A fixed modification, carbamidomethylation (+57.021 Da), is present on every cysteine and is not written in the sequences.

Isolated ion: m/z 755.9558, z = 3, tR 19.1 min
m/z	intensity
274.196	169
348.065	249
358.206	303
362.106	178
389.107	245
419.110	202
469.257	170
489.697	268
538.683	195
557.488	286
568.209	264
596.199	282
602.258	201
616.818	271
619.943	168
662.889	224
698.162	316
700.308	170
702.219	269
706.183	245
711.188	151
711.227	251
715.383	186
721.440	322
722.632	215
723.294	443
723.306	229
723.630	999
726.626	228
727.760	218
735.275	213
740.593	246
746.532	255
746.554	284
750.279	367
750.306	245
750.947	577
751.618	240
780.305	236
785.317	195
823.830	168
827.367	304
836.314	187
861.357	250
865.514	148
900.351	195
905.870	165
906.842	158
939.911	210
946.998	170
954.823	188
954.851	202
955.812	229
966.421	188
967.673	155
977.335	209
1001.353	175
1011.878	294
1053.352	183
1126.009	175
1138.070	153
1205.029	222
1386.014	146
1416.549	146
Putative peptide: HKRS(ph)Y(ph)EDDDDMDLQPNK
P(correct): 0.90
Next best: nothing close
Elemental formula: C86H134N26O40P2S
Calculated mass: 2264.8447 Da
Error: +0.4 ppm
Explained intensity: 26%
Cleavages seen: 4 of 16
Protein match: Mini-chromosome maintenance complex-binding protein (MCMBP, Q9BTE3)
Taxon: Homo sapiens
Measured neutral mass: 2264.846 Da
Matched peaks: 358.206 [y3]; 538.683 [b7 2+]; 596.199 [b8 2+]; 711.227 [b10 2+]; 954.823 [b14 2+]; 1416.549 [y12-H2O]; 489.697 [b7-H3PO4 2+]; 702.219 [b10-H2O 2+]; 727.760 [b11-H3PO4 2+]; 723.294 [prec-H3PO4 3+]; 750.279 [prec-NH3 3+]; 723.630 [prec-H3PO4 3+ 13C]

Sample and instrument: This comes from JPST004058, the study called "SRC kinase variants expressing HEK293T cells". Species sampled: Homo sapiens. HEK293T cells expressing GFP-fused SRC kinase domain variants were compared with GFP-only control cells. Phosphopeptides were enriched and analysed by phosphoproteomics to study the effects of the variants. The digestion used trypsin.